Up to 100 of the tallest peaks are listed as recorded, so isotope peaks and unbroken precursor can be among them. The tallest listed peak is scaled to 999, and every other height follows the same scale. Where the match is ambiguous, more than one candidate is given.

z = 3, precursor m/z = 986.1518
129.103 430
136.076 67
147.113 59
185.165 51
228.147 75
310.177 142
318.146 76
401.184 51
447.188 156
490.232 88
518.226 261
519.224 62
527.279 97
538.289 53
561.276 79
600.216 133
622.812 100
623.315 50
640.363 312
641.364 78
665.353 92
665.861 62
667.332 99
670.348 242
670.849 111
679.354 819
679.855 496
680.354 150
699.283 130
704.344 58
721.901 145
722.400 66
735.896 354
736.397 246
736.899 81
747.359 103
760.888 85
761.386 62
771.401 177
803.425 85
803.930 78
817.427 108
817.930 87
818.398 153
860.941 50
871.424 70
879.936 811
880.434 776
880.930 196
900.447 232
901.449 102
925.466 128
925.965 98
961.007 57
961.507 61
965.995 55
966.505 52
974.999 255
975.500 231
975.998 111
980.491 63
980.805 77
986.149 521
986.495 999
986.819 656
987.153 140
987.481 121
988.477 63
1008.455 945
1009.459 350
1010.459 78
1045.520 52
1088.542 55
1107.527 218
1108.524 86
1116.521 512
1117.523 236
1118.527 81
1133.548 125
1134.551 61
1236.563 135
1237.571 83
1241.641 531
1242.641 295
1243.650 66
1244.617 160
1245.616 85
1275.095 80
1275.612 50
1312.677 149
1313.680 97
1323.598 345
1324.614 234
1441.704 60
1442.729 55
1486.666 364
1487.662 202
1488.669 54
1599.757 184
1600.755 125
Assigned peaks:
129.103  y1-H2O
136.076  imm(Y)
147.113  y1
228.147  b2
310.177  y2
527.279  b5
538.289  y4
600.216  internal PEDEE
622.812  b11²⁺
623.315  b11²⁺+i
640.363  b6
641.364  b6+i
667.332  y5
670.348  b12-H2O²⁺
670.849  b12-H2O²⁺+i
679.354  b12²⁺
679.855  b12²⁺+i
680.354  b12²⁺+2i
699.283  internal PEDEEV
735.896  b13²⁺
736.397  b13²⁺+i
736.899  b13²⁺+2i
771.401  b7
817.427  b14²⁺
817.930  b14²⁺+i
860.941  b15²⁺
900.447  b8
901.449  b8+i
925.466  b16²⁺
925.965  b16²⁺+i
965.995  b17-H2O²⁺
966.505  b17-H2O²⁺+i
974.999  b17²⁺
975.500  b17²⁺+i
975.998  b17²⁺+2i
986.149  precursor³⁺
1008.455  y8
1009.459  y8+i
1010.459  y8+2i
1107.527  y9
1108.524  y9+i
1116.521  b10
1117.523  b10+i
1118.527  b10+2i
1236.563  y10
1237.571  y10+i
1244.617  b11
1245.616  b11+i
1323.598  y11
1486.666  y12
1487.662  y12+i
1488.669  y12+2i
1599.757  y13
1600.755  y13+i
Suggested sequence: RAPMAIMESEKIIYSEVPEDEEVYK (confidence 99%)
PTMs: none | Chemical formula: C130H206N30O44S2 | Calculated monoisotopic mass: 2955.4246 Da | Cleavages seen: 17 of 24 | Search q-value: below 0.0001 | Taxon: Methanococcus maripaludis | Neutral mass: 2955.434 Da | Order not fixed by the main ion series: R1-A2, P3-A5, S9-E10, P18-D20, E22-V23

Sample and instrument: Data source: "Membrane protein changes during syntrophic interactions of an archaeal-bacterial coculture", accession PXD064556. Organisms in this study: Nitratidesulfovibrio vulgaris str. Hildenborough and Methanococcus maripaludis S2. The study examines how membrane proteins change when the methanogenic archaeon Methanococcus maripaludis grows in syntrophic coculture with the bacterium Desulfovibrio vulgaris. Monocultures of each partner and cocultures were grown anaerobically in CCMA medium to stationary phase, in 5 biological replicates each, and analysed by label-free proteomics. The enzyme used for digestion was trypsin. Spectra from Orbitrap Exploris 480, fragmentation method HCD.